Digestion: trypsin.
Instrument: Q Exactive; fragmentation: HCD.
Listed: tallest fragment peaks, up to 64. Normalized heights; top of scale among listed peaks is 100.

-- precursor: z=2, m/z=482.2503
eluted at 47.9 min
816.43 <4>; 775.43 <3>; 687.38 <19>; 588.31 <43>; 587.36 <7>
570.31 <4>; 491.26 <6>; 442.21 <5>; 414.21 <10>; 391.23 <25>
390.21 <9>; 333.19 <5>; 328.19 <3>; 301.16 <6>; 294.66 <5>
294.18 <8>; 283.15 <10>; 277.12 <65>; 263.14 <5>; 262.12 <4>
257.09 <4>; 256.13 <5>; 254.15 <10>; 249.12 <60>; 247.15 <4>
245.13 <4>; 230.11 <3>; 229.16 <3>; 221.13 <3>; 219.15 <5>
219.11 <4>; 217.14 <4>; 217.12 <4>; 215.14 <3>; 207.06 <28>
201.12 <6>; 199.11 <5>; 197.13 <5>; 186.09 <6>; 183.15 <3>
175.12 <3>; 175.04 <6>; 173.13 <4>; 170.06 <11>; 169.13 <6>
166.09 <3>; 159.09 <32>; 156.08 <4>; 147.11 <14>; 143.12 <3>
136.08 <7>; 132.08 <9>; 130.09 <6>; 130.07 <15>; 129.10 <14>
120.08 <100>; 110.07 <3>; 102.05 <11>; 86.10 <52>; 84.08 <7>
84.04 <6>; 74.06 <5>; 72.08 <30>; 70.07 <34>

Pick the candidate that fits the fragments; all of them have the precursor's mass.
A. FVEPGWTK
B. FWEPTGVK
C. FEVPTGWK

C fits best.

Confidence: 99%
Ion assignments: 120.08 is imm. F | 277.12 is b2 | 249.12 is a2 | 588.31 is y5 | 70.07 is imm. P | 159.09 is imm. W | 72.08 is imm. V | 687.38 is y6 | 147.11 is y1 | 129.10 is y1-H2O | 102.05 is imm. E | 390.21 is y3 | 84.08 is imm. K-NH3 | 491.26 is y4 | 169.13 is VP-CO internal | 84.04 is imm. E-H2O | 130.09 is y1-NH3 | 197.13 is VP internal | 442.21 is PTGW internal | 74.06 is imm. T | 199.11 is PT internal | 294.66 is y5++ | 333.19 is y2 | 256.13 is PTG internal | 570.31 is y5-H2O | 816.43 is y7